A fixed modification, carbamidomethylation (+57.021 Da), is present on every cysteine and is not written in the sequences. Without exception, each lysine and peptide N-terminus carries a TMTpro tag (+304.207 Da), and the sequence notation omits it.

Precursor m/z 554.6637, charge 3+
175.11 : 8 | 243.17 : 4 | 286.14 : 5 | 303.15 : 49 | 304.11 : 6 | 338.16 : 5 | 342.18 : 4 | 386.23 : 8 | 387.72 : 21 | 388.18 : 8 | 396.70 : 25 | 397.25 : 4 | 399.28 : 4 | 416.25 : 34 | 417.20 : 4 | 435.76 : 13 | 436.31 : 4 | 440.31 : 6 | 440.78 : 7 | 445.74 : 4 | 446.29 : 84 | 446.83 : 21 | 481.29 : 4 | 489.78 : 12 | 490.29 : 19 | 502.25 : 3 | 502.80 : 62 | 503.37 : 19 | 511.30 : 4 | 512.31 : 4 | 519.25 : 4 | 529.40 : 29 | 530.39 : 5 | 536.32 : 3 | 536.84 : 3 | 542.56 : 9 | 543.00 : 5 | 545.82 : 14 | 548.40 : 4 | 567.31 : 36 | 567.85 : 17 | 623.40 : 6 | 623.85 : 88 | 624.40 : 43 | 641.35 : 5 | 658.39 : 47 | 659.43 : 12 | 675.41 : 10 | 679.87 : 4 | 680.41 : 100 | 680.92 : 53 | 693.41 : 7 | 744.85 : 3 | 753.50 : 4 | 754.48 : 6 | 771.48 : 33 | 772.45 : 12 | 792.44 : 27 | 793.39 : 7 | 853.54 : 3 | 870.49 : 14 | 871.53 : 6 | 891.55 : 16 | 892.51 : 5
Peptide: TAESVVLEILQR
Confidence: 0.99
Elemental formula: C67[13C]7H129N17[15N]2O23
Calculated mass: 1660.9684 Da
Precursor error: +0.5 ppm
Share of listed intensity explained: 71%
Bond coverage: 8 of 11
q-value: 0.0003
Protein match: MoxR-like ATPase (KY5_2074, A0A291Q658)
Residues: 304-315
Taxon: Streptomyces formicae
Measured neutral mass: 1660.969 Da
Residues whose order the peaks leave open: T1-S4
What each peak is: 175.11 [y1], 303.15 [y2], 416.25 [y3], 529.40 [y4], 658.39 [y5], 771.48 [y6], 386.23 [y6++], 870.49 [y7], 435.76 [y7++], 693.41 [b4], 792.44 [b5], 396.70 [b5++], 891.55 [b6], 446.29 [b6++], 502.80 [b7++], 567.31 [b8++], 623.85 [b9++], 680.41 [b10++], 286.14 [y2-NH3], 399.28 [y3-NH3], 511.30 [y4-H2O], 512.31 [y4-NH3], 641.35 [y5-NH3], 753.50 [y6-H2O], 754.48 [y6-NH3], 853.54 [y7-NH3], 675.41 [b4-H2O], 417.20 [y3 iso1], 530.39 [y4 iso1], 659.43 [y5 iso1], 772.45 [y6 iso1], 793.39 [b5 iso1], 871.53 [y7 iso1], 892.51 [b6 iso1]

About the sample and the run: The analysed material came from Streptomyces formicae. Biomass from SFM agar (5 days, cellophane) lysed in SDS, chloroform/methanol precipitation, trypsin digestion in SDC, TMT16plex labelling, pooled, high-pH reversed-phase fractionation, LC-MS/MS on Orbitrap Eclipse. The sample: material: whole-cell biomass; medium: SFM agar; time: 5 days growth. Protease used: trypsin. Spectra from Orbitrap Eclipse, fragmentation method CID. Fragment m/z values are accurate only to about 0.5.